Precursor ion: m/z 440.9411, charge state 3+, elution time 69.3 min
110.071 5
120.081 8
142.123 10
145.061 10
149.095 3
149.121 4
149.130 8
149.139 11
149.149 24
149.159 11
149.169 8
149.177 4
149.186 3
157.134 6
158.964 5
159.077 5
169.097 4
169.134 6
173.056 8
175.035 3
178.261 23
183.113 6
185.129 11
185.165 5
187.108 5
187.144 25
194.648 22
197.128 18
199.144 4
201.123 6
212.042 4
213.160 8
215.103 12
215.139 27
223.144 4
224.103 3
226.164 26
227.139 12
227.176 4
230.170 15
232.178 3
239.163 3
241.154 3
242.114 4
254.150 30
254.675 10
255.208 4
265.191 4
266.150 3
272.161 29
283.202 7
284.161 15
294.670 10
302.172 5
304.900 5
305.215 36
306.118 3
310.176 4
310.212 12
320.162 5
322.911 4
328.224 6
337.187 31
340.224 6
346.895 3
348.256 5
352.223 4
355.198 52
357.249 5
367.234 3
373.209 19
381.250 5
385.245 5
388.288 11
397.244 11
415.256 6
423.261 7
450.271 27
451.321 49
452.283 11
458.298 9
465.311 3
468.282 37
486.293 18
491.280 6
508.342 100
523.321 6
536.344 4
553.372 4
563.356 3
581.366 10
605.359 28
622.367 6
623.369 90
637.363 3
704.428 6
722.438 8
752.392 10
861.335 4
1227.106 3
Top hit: LTLSALVDGK[TMTpro] (confident, 99%)
Modifications: a TMTpro tag on K10; Chemical formula: C53[13C]7H106N12[15N]2O18; Protein match: Non-selective voltage-gated ion channel VDAC2 (Vdac2, Q60930); Observed mass: 1319.801 Da
Peak labels: 451.321 -> y1, 226.164 -> y1^2, 508.342 -> y2, 254.675 -> y2^2, 623.369 -> y3, 722.438 -> y4, 215.139 -> b2, 328.224 -> b3, 415.256 -> b4, 486.293 -> b5, 605.359 -> y3-H2O, 704.428 -> y4-H2O, 197.128 -> b2-H2O, 310.212 -> b3-H2O, 397.244 -> b4-H2O, 468.282 -> b5-H2O, 581.366 -> b6-H2O, 187.144 -> a2, 458.298 -> a5, 145.061 -> int. DG-CO, 157.134 -> int. AL-CO, 159.077 -> int. SA, 173.056 -> int. DG, 183.113 -> int. LS-H2O, 185.129 -> int. AL, 185.165 -> int. LV-CO, 187.108 -> int. VD-CO, 201.123 -> int. LS, 213.160 -> int. LV, 215.103 -> int. VD, 254.150 -> int. LSA-H2O, 272.161 -> int. LSA, 284.161 -> int. TLS-H2O, 302.172 -> int. TLS, 373.209 -> int. TLSA, 385.245 -> int. LSAL, 305.215 -> intact tag

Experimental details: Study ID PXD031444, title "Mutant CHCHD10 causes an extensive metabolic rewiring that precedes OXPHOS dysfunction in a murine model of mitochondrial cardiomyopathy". The sample was sourced from Mus musculus. Sample details: material: heart. Digestion of the proteins employed trypsin. The instrument was Orbitrap Fusion Lumos, and the fragmentation method was HCD.